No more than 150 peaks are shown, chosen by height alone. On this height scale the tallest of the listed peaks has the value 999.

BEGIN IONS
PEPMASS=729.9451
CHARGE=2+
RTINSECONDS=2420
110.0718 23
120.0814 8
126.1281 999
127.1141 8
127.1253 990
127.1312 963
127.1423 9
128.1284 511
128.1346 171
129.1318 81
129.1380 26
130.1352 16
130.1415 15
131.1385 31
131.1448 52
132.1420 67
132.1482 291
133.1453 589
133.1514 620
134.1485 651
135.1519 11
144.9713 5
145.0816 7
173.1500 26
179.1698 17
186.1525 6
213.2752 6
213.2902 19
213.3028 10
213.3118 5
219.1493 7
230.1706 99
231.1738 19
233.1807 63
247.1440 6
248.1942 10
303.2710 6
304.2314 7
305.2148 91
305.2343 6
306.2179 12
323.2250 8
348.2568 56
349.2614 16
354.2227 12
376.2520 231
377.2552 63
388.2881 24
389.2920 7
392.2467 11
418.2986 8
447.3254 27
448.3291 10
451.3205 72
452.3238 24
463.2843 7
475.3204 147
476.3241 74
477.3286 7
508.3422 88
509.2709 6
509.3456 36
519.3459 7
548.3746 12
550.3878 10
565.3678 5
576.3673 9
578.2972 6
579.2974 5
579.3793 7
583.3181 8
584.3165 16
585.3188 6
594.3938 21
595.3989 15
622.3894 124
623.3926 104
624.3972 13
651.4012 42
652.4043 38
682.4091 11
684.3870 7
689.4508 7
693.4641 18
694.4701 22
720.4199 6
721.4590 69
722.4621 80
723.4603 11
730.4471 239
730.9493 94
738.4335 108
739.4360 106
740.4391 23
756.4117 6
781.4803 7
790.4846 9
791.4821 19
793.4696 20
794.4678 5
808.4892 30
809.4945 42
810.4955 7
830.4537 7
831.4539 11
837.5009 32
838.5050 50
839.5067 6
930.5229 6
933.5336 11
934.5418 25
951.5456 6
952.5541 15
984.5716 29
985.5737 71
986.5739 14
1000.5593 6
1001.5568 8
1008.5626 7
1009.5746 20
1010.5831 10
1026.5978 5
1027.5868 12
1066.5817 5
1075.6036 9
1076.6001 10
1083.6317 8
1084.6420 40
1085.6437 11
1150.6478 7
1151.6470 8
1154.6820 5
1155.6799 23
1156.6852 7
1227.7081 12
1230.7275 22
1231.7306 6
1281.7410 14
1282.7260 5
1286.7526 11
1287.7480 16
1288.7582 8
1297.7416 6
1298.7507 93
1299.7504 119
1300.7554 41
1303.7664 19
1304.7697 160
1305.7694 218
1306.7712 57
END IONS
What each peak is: 120.0814 is imm F; 126.1281 is reporter ion; 127.1253 is reporter ion; 127.1312 is reporter ion; 128.1284 is reporter ion; 128.1346 is reporter ion; 129.1318 is reporter ion; 129.1380 is reporter ion; 130.1352 is reporter ion; 130.1415 is reporter ion; 131.1385 is reporter ion; 131.1448 is reporter ion; 132.1420 is reporter ion; 132.1482 is reporter ion; 133.1453 is reporter ion; 133.1514 is reporter ion; 134.1485 is reporter ion; 135.1519 is reporter ion; 305.2148 is whole tag; 306.2179 is whole tag M+1; 348.2568 is a_1; 349.2614 is a_1 M+1; 376.2520 is b_1; 377.2552 is b_1 M+1; 447.3254 is a_2; 448.3291 is a_2 M+1; 451.3205 is y_1; 452.3238 is y_1 M+1; 475.3204 is b_2; 476.3241 is b_2 M+1; 477.3286 is b_2 M+2; 508.3422 is y_2; 509.3456 is y_2 M+1; 594.3938 is a_3; 595.3989 is a_3 M+1; 622.3894 is b_3; 623.3926 is b_3 M+1; 624.3972 is b_3 M+2; 651.4012 is y_3; 693.4641 is a_4; 720.4199 is y_4-H2O; 721.4590 is b_4; 738.4335 is y_4; 790.4846 is b_5-H2O; 808.4892 is b_5; 837.5009 is y_5; 933.5336 is b_6-H2O; 951.5456 is b_6; 984.5716 is y_6; 1008.5626 is b_7; 1083.6317 is y_7
Ranked matches:
  (tmtpro)-AVFVSE(me)GK(tmtpro)	90%
Modified residues: a TMTpro tag on the N-terminus, methylation on E6 and a TMTpro tag on K8
Chemical formula: C55[13C]14H113N11[15N]4O18
Calculated monoisotopic mass: 1457.8739 Da
Error: +1.2 ppm
Share of listed intensity explained: 76%
Bond coverage: 7 of 7
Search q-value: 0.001
Source protein: Coronin-1A (CORO1A, P31146)
Precursor neutral mass: 1457.876 Da
Order taken from the database: none

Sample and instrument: Species sampled: Homo sapiens. The sample: material: cells; health: childhood B cell precursor acute lymphoblastic leukemia; extract: soluble protein after heat treatment; fraction: 56. Peptides were produced with trypsin as the protease. Setup: Q Exactive HF, HCD.